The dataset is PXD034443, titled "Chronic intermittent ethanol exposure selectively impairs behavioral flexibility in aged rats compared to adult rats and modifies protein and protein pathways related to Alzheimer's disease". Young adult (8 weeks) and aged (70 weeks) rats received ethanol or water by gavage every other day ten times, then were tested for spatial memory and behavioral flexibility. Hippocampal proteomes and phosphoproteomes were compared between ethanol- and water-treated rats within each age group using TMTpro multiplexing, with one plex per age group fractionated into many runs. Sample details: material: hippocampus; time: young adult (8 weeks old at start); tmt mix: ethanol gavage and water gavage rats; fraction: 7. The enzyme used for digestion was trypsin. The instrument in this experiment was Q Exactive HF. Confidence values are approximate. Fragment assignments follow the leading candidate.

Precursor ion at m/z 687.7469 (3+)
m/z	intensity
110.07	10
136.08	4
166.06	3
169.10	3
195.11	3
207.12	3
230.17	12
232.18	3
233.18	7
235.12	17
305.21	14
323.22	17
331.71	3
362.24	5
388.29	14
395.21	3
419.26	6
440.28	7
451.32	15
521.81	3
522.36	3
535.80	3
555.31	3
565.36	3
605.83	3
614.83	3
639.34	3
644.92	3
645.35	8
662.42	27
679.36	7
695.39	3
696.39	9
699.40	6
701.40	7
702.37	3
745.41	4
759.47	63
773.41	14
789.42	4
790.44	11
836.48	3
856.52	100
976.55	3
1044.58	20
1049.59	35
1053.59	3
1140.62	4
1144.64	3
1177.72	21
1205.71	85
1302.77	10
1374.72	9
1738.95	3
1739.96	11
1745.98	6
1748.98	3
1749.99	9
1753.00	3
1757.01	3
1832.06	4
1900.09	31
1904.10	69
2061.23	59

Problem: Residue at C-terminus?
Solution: Lysine (K)

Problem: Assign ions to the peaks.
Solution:
  451.32 y1
  565.36 y2
  662.42 y3
  331.71 y3++
  759.47 y4
  856.52 y5
  644.92 y6++
  362.24 b1
  419.26 b2
  645.35 b4
  702.37 b5
  773.41 b6
  1205.71 b7
  1302.77 b8
  745.41 a6
  1177.72 a7
  2061.23 prec
  195.11 int(PP)
  305.21 whole tag

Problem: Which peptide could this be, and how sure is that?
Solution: [TMTpro]-GGPEGAK[TMTpro]PPPNK[TMTpro], probability 99%

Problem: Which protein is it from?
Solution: FERM and PDZ domain-containing protein 4 (Frmpd3, A0A8I5ZZJ0), residues 1089 to 1100.